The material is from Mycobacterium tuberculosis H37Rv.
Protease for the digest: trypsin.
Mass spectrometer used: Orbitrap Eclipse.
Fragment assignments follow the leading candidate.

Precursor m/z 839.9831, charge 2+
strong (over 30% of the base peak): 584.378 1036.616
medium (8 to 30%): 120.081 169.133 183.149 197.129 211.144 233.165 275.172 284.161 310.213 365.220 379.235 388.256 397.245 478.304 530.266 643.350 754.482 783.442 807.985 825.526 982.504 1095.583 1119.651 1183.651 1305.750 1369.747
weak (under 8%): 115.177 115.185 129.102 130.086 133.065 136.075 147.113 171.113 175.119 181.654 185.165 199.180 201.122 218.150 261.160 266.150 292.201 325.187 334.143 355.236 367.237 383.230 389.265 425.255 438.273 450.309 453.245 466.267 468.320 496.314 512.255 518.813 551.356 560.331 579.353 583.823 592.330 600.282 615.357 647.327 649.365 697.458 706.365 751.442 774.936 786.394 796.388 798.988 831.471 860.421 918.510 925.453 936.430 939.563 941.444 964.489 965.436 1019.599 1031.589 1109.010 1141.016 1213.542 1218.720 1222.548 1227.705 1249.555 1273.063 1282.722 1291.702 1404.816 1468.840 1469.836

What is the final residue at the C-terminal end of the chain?
Lysine, written K.

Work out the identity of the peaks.
147.113: y1, 218.150: y2, 275.172: y3, 388.256: y4, 584.378: y6, 697.458: y7, 754.482: y8, 825.526: y9, 939.563: y10, 1036.616: y11, 518.813: y11^2, 1183.651: y12, 592.330: y12^2, 1282.722: y13, 1369.747: y14, 783.442: y16^2, 211.144: b2, 310.213: b3, 397.245: b4, 496.314: b5, 643.350: b6, 982.504: b10, 1095.583: b11, 1291.702: b13, 129.102: y1-H2O, 130.086: y1-NH3, 201.122: y2-NH3, 1019.599: y11-NH3, 1119.651: y12-CH4SO, 560.331: y12-CH4SO^2, 1218.720: y13-CH4SO, 1305.750: y14-CH4SO, 1404.816: y15-CH4SO, 751.442: y16-CH4SO^2, 292.201: b3-H2O, 379.235: b4-H2O, 478.304: b5-H2O, 579.353: b6-CH4SO, 918.510: b10-CH4SO, 964.489: b10-H2O, 1031.589: b11-CH4SO, 1227.705: b13-CH4SO, 183.149: a2, 468.320: a5, 615.357: a6, 807.985: precursor-CH4SO^2, 831.471: precursor-NH3^2, 169.133: internal PV-CO, 171.113: internal GL, 197.129: internal PV, 266.150: internal PVS-H2O, 284.161: internal PVS, 334.143: internal SVM[Oxidation], 367.237: internal GLPV, 383.230: internal PVSV, 438.273: internal PVLGA, 453.245: internal PNAGL, 530.266: internal PVSVM[Oxidation]

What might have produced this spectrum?
IPVSVM[Oxidation]PNAGLPVLGAK
Estimated probability: 99%
Other possibilities: -

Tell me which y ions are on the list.
y1, y2, y3, y4, y6, y7, y8, y9, y10, y11, y12, y13, y14 and y16.

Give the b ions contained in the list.
b2, b3, b4, b5, b6, b10, b11 and b13.

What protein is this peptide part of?
Methionine synthase (metH, O33259), residues 251 to 267.